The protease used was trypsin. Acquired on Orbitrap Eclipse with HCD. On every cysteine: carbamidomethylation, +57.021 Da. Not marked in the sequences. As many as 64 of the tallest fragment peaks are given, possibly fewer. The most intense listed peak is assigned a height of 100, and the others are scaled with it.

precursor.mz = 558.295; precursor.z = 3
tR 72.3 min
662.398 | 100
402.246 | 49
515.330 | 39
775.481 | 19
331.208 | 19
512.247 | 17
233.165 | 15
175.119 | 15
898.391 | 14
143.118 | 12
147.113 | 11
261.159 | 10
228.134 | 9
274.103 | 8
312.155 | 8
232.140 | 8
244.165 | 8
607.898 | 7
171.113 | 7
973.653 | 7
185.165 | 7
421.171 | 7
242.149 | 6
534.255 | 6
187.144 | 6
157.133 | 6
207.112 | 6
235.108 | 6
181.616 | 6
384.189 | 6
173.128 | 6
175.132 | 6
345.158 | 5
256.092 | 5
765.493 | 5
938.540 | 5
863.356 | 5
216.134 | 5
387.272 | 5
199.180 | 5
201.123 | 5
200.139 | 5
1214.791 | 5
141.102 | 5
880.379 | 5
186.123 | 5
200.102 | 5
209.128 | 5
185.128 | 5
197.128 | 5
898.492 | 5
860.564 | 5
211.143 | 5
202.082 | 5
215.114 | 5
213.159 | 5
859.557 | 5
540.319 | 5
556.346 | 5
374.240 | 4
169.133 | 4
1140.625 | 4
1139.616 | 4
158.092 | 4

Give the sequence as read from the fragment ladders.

Precursor record: m/z 558.295 | charge 3+ | neutral mass 1671.863 Da.

y fragments, read from the C-terminus, starting with one water and one proton (19.018):
y1 175.119: +156.101 = R
y2 232.140: +57.021 = G
y3 331.208: +99.068 = V
y4 402.246: +71.038 = A
y5 515.330: +113.084 = L/I
y6 662.398: +147.068 = F
y7 775.481: +113.083 = L/I
y8 938.540: +163.059 = Y
y10 1139.616: +201.076 = a gap that fits N + S (order open)
Spacing between the final y ion and MH+: 533.25 = an unread stretch

b series, reading in from the N-terminus, initial value a proton (1.007):
b? 274.103: +273.096 = a gap that fits C(+57.02) + L/I, or S + W (order open)
b? 421.171: +147.068 = F
b? 534.255: +113.084 = L/I
b? 898.391: +364.136 = an unread stretch

From these steps alone: <273.096>FL<201.076>YLFLAVGR. Mass does not tell L from I, so L stands for either.

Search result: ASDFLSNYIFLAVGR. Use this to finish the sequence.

273.096 = ASD (calculated 273.096)
201.076 = SN (calculated 201.075)
Peptide mass: 1671.862 Da (calculated).

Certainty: high
Assignments:
m/z 175.119: y1
m/z 232.140: y2
m/z 331.208: y3
m/z 402.246: y4
m/z 515.330: y5
m/z 662.398: y6
m/z 775.481: y7
m/z 938.540: y8
m/z 1139.616: y10
m/z 274.103: b3
m/z 421.171: b4
m/z 534.255: b5
m/z 898.391: b8
m/z 158.092: y1-NH3
m/z 215.114: y2-NH3
m/z 256.092: b3-H2O
m/z 880.379: b8-H2O
m/z 143.118: int AV-CO
m/z 157.133: int LA-CO
m/z 171.113: int AV
m/z 173.128: int LS-CO
m/z 185.128: int LA
m/z 201.123: int LS
m/z 202.082: int SN
m/z 228.134: int AVG
m/z 233.165: int FL-CO
m/z 261.159: int FL
m/z 1140.625: y10 M+1